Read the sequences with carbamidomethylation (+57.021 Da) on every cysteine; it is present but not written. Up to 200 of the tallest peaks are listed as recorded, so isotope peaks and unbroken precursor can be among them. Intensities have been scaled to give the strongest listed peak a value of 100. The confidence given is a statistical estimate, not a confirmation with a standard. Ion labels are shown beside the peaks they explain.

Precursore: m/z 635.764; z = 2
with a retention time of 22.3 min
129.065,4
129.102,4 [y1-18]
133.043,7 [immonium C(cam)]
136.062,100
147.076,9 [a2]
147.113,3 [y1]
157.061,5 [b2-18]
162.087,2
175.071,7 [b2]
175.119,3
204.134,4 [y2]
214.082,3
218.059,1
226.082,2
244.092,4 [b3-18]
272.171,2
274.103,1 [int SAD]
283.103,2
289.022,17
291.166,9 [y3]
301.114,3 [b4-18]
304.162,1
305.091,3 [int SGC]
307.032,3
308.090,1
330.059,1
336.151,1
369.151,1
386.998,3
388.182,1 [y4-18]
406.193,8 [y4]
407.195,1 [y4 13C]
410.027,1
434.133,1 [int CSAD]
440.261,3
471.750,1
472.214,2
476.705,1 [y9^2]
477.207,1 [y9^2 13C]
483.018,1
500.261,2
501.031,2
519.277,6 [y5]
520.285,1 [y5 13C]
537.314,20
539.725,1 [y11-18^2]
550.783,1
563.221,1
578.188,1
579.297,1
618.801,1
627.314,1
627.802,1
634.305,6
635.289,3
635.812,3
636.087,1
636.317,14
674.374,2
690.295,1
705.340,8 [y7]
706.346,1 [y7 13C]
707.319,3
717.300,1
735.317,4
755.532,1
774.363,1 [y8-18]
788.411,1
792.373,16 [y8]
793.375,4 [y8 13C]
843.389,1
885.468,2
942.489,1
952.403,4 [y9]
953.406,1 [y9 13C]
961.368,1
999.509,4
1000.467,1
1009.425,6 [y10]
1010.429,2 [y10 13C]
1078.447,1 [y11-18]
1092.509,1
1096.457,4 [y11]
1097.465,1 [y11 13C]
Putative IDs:
* SSSGCSADIDSGK, probability 99%
Elemental formula: C47H79N15O24S; Calculated monoisotopic mass: 1269.5143 Da; Intensity explained: 36%; Bond coverage: 10 of 12; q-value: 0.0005; Taxon: Homo sapiens; Specificity: one end was not made by the enzyme; Residues the ladder does not order: A7-D8

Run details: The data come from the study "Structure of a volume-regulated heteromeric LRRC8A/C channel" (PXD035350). Species listed for the study: Homo sapiens and Mus musculus. Protease used: trypsin. Data were collected on Orbitrap Exploris 480.